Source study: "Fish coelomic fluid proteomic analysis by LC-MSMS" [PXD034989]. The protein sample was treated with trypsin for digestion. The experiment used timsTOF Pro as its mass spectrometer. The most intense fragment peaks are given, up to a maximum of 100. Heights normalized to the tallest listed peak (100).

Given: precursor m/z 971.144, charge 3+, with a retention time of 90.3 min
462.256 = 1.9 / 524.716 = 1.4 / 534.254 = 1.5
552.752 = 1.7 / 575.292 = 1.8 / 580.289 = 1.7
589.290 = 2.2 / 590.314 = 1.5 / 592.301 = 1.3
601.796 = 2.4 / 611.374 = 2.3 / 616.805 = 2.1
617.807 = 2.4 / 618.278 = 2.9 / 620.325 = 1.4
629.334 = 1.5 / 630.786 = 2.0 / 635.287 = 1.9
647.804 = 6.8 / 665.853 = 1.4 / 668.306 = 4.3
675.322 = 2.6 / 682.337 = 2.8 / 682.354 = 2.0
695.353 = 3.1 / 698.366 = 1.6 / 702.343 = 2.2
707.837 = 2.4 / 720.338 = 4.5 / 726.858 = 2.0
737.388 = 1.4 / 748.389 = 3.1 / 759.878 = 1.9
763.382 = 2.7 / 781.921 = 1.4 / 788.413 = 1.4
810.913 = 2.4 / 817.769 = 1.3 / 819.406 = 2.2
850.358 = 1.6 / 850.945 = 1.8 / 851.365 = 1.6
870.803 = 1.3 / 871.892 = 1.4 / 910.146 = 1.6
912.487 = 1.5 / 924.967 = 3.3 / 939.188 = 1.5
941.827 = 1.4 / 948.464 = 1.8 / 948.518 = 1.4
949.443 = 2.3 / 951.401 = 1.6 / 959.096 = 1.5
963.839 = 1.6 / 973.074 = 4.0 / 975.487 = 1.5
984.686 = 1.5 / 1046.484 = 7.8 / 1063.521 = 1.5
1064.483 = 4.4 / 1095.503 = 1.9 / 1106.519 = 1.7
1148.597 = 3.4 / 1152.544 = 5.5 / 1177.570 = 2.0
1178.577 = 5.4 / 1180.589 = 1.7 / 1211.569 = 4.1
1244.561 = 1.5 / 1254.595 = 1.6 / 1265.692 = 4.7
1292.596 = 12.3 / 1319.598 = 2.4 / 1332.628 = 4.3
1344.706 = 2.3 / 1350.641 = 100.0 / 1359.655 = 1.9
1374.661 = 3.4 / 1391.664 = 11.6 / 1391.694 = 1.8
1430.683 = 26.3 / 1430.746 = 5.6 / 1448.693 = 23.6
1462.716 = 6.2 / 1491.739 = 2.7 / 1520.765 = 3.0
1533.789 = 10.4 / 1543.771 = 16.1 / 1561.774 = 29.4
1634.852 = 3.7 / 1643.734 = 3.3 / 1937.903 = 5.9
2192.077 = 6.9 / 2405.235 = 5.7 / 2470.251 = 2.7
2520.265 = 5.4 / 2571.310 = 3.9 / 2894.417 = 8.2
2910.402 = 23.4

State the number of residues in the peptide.
It has 27 residues.

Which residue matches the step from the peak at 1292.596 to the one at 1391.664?
Observed difference: 99.068. Matching residue: valine (V). Residue mass: 99.068.

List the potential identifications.
1) SDKTDATMTILDVGLPTGFEVEESDLK (firm)

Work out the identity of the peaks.
462.256 -> y4, 580.289 -> b11-H2O++, 589.290 -> b11++, 618.278 -> b6, 720.338 -> y6, 819.406 -> y7, 850.358 -> b8, 851.365 -> b8 iso1, 948.464 -> y8, 951.401 -> b9, 1046.484 -> b10-H2O, 1064.483 -> b10, 1095.503 -> y9, 1152.544 -> y10, 1177.570 -> b11, 1292.596 -> b12, 1332.628 -> y12-H2O, 1350.641 -> y12, 1374.661 -> b13-NH3, 1391.664 -> b13, 1430.683 -> b14-H2O, 1448.693 -> b14, 1520.765 -> y14, 1543.771 -> b15-H2O, 1561.774 -> b15, 2192.077 -> b21